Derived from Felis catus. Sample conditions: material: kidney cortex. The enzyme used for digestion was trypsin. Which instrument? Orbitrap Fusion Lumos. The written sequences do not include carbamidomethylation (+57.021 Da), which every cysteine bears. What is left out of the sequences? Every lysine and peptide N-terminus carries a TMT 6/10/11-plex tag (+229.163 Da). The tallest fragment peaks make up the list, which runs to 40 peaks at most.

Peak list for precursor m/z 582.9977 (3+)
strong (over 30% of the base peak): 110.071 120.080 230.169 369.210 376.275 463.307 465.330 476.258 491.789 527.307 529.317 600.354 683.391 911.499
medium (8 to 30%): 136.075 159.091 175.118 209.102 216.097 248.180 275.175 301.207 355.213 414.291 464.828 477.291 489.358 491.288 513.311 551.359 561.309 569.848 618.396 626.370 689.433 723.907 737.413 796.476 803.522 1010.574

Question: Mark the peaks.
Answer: 376.275 y1 | 463.307 y2 | 626.370 y3 | 683.391 y4 | 796.476 y5 | 911.499 y6 | 1010.574 y7 | 301.207 b1 | 414.291 b2 | 529.317 b3 | 600.354 b4 | 737.413 b5 | 369.210 b5^2 | 476.258 b7^2 | 561.309 b9^2 | 209.102 int. AH | 110.071 Imm-H | 136.075 Imm-Y | 230.169 tag ion

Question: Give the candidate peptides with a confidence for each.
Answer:
  ALN(deam)AHVDLGYSK: 0.99

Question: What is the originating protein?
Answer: NIPSNAP domain-containing protein (NIPSNAP3B, A0ABI7WQD2), residues 167 to 178.

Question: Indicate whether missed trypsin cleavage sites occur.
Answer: No site was missed.